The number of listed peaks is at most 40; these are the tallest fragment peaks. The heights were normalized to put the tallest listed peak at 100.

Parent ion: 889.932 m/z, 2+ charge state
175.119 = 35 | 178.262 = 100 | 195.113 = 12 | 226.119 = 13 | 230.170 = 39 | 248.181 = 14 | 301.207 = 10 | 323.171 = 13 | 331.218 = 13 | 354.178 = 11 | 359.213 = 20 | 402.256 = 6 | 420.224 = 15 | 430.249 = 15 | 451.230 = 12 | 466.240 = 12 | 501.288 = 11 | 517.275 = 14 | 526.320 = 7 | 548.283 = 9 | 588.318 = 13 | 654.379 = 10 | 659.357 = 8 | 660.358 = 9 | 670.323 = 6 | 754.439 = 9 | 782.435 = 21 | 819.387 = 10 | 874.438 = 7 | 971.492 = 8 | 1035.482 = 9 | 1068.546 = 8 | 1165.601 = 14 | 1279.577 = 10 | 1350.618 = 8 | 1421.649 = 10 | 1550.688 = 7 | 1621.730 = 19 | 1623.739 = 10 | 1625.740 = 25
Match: [TMT6plex]-EAASAC[Carbamidomethyl]SQVENLDR
Confidence: 0.99
Modifications: a TMT 6/10/11-plex tag on the N-terminus and carbamidomethylation on C6; Elemental formula: C68[13C]4H120N21[15N]O28S; Calculated mass: 1777.8468 Da; Share of listed intensity explained: 31%; Precursor neutral mass: 1777.849 Da
Annotated peaks:
| m/z | ion |
|---|---|
| 175.119 | y1+ |
| 517.275 | y4+ |
| 359.213 | b1+ |
| 430.249 | b2+ |
| 501.288 | b3+ |
| 588.318 | b4+ |
| 659.357 | b5+ |
| 819.387 | b6+ |
| 331.218 | a1+ |
| 402.256 | a2+ |
| 230.170 | tag ion |

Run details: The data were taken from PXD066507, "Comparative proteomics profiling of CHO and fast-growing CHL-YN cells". Source species: Cricetulus griseus. Experimental condition: tmt channels: CHO-K1-IgG cells, CHL-YN-IgG cells, lung tissue (triplicates); fraction: 23. Protein digestion was performed with trypsin. Spectra from Orbitrap Fusion Lumos, fragmentation method HCD.